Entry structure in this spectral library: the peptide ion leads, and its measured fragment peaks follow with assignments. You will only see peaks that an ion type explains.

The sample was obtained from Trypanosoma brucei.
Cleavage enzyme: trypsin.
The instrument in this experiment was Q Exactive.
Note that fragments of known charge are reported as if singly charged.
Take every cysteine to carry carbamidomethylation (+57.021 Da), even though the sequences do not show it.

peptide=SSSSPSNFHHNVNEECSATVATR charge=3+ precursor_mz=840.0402
```
102.056	0.08 E immonium
110.072	0.08 H immonium
147.077	0.29 a2
157.061	0.17 b2-H2O
175.071	0.32 b2
175.119	0.04 y1
244.094	0.27 b3-H2O
331.125	0.08 b4-H2O
347.204	0.07 y3
446.271	0.14 y4
547.321	0.18 y5
618.356	0.06 y6
720.323	0.10 int. PSNFHH
865.423	0.51 y8
936.417	0.04 y16^2
994.449	0.22 y9
1036.961	0.13 y18^2
1172.521	0.04 b22^2
1220.530	0.04 y11-NH3
1237.539	0.17 y11
1450.636	0.20 y13
1587.692	0.06 y14
2169.981	1.00 y19
```
Match confidence: confident